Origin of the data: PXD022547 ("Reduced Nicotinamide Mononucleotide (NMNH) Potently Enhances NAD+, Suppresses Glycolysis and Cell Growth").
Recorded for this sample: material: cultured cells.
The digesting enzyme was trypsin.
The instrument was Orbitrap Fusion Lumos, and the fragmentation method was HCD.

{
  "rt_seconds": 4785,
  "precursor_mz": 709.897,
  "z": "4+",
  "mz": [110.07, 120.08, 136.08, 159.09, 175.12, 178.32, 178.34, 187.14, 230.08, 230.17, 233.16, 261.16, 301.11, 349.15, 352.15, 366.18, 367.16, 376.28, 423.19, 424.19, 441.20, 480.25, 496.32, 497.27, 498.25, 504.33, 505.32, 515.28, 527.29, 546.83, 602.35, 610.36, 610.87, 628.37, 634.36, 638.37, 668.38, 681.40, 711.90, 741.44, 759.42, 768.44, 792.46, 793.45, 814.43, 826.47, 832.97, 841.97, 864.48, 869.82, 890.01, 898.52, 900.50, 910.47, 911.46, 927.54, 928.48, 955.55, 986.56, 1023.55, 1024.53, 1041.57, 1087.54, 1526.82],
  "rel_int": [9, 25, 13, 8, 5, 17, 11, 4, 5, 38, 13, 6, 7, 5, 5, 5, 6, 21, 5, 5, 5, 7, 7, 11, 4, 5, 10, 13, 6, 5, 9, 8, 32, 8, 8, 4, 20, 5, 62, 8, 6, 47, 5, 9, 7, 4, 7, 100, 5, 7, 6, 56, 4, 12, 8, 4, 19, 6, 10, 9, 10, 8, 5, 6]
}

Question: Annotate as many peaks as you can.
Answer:
120.08 immonium F
230.08 internal DN
230.17 whole tag
233.16 internal IF-CO
261.16 internal IF
301.11 internal ADN
496.32 y4^2
497.27 b5-H2O
498.25 b5-NH3
505.32 y2
515.28 b5
546.83 y5^2
602.35 y6-NH3^2
610.36 b6-H2O
610.87 y6^2
628.37 b6
634.36 y3
668.38 y7^2
681.40 b7-H2O
711.90 y8^2
768.44 y9^2
814.43 b8
832.97 y10-H2O^2
841.97 y10^2
890.01 y11-NH3^2
898.52 y11^2
910.47 b9-H2O
928.48 b9
1023.55 b10-H2O
1024.53 b10-NH3
1041.57 b10

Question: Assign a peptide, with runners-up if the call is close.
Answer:
#1 QATTIIADNIIFLSDQTK[+229.1629]EK[+229.1629]E - high, 99%

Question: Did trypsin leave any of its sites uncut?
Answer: It contains 2, located after K18 and K20.